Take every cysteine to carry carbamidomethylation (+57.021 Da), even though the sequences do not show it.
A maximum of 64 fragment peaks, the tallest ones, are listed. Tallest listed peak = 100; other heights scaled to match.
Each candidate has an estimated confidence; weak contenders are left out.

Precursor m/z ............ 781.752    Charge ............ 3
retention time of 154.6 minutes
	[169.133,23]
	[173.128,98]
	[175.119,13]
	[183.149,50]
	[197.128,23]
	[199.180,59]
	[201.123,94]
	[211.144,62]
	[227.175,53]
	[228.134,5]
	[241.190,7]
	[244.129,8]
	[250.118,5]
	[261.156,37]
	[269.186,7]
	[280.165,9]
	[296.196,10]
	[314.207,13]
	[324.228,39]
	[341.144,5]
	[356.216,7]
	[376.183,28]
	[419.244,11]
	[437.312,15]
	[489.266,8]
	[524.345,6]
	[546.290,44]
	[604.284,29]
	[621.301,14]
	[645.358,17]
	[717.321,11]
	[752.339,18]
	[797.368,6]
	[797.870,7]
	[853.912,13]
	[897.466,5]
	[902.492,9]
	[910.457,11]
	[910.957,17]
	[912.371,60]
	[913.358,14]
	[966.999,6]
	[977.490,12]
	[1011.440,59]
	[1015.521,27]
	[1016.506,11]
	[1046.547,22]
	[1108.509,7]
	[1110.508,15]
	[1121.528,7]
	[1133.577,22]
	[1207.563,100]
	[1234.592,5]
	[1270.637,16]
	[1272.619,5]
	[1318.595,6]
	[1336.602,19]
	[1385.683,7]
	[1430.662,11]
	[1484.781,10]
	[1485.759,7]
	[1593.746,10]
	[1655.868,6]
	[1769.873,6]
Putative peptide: SLLPLILYCHSGSGSLVGIDNK
Estimated probability: 0.99
Elemental formula: C104H171N27O32S | Share of listed intensity explained: 43% | Cleavages seen: 16 of 21 | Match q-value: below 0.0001 | Protein's organism: Mus musculus | Neutral mass: 2342.234 Da | Order not fixed by the main ion series: S1-L2, G12-S13, G14-L16, N21-K22
Fragment ions: 173.13: a2; 201.12: b2; 546.29: y5; 324.23: internal-LLP; 261.16: y2; 376.18: y3; 1015.52: y19^2+; 1133.58: y12; 1046.55: y11; 910.96: y17^2+ iso1; 645.36: y6; 1270.64: y13; 437.31: internal-LLPL; 314.21: b3; 853.91: y16^2+; 910.46: y17^2+; 1430.66: y14; 296.20: b3-H2O; 1593.75: y15; 902.49: y9; 244.13: y2-NH3; 489.27: y4; 797.87: y15^2+ iso1; 524.35: b5; 797.37: y15^2+; 967.00: y18^2+

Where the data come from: The sample was prepared from Mus musculus. Recorded for this sample: material: whole brain lysate immunoprecipitate; treatment: anti-Gαo IP, GDP; dose: 100 µM nucleotide; extract: gel plug in-gel tryptic digest. The enzyme used for digestion was trypsin. Instrument for these spectra: Q Exactive Plus.